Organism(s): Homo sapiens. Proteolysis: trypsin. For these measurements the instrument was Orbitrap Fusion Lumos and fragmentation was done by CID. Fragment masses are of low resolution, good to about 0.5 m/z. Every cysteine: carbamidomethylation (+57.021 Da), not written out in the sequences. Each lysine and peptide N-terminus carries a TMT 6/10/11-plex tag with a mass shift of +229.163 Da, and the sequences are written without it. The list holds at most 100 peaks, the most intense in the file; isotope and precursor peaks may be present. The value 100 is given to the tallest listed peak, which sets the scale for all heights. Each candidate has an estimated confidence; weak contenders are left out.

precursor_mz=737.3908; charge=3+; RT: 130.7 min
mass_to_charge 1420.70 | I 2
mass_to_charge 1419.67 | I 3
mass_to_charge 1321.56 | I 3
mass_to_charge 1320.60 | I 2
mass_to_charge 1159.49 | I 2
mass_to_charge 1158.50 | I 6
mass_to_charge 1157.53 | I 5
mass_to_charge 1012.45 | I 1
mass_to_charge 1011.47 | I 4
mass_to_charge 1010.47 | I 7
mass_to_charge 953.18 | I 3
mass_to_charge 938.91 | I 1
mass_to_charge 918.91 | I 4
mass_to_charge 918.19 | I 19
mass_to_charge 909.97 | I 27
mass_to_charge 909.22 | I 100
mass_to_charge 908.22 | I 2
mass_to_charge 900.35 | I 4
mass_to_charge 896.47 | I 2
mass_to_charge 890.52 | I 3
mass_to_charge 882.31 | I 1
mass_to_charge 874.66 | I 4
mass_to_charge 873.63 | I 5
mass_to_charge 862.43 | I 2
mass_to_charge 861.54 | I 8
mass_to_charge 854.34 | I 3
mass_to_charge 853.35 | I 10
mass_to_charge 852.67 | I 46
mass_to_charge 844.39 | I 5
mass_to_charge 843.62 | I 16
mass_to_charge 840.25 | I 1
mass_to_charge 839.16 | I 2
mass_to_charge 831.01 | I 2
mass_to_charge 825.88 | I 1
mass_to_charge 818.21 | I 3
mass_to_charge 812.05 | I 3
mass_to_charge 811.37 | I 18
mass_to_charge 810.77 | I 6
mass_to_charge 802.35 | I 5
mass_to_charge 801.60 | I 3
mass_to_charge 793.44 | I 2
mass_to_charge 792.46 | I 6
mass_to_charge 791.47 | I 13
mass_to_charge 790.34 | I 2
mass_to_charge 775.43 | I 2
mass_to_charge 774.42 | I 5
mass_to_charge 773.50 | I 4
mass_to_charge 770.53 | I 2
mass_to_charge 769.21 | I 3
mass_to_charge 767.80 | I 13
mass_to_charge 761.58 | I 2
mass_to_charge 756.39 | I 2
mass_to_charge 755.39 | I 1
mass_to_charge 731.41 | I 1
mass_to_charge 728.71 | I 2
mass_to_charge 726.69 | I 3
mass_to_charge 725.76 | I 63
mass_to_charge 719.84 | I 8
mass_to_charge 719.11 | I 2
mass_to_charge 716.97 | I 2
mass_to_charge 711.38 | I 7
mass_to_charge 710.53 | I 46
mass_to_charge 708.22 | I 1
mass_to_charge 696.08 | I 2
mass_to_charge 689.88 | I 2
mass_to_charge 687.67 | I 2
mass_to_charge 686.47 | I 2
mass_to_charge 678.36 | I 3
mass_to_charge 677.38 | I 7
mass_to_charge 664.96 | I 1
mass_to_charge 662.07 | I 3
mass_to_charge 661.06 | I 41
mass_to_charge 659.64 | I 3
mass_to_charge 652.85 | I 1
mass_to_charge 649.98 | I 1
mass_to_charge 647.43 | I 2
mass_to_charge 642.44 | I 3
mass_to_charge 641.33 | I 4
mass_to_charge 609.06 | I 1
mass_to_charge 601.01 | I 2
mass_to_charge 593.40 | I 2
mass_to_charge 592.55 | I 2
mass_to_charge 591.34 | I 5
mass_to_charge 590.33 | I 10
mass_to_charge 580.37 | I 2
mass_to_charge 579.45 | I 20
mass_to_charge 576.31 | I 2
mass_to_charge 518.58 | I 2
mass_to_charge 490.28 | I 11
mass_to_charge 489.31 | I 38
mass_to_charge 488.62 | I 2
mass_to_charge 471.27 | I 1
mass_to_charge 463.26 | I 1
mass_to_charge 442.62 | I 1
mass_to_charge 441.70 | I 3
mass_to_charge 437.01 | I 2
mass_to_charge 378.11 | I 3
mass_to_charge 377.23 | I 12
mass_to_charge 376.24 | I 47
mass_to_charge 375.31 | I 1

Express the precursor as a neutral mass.
2209.151 Da = 3 × (m/z − 1.00728).

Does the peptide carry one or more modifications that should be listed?
None.

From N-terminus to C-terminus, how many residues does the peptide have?
It has 14 residues.

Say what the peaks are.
{"376.24": "y1", "489.31": "y2", "590.33": "y3", "677.38": "y4", "791.47": "y5", "890.52": "y6", "769.21": "b4", "1010.47": "b6", "1157.53": "b7", "579.45": "b7 2+", "1320.60": "b8", "661.06": "b8 2+", "1419.67": "b9", "710.53": "b9 2+", "767.80": "b10 2+", "811.37": "b11 2+", "861.54": "b12 2+", "918.19": "b13 2+", "773.50": "y5-H2O", "774.42": "y5-NH3", "852.67": "b12-H2O 2+", "909.22": "y13 2+ or b13-H2O 2+", "377.23": "y1 M+1", "490.28": "y2 M+1", "678.36": "y4 M+1", "775.43": "y5-NH3 M+1", "792.46": "y5 M+1", "1011.47": "b6 M+1", "1420.70": "b9 M+1"}

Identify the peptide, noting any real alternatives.
YTDCLQFYVNSTLK 99%

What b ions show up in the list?
b4, b6, b7, b8, b9, b10, b11, b12 and b13.

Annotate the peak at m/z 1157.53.
m/z 1157.53 corresponds to b7, i.e. the first 7 residues (YTDCLQF), charge 1+.

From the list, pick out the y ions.
y1, y2, y3, y4, y5 and y6.

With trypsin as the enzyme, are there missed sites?
No.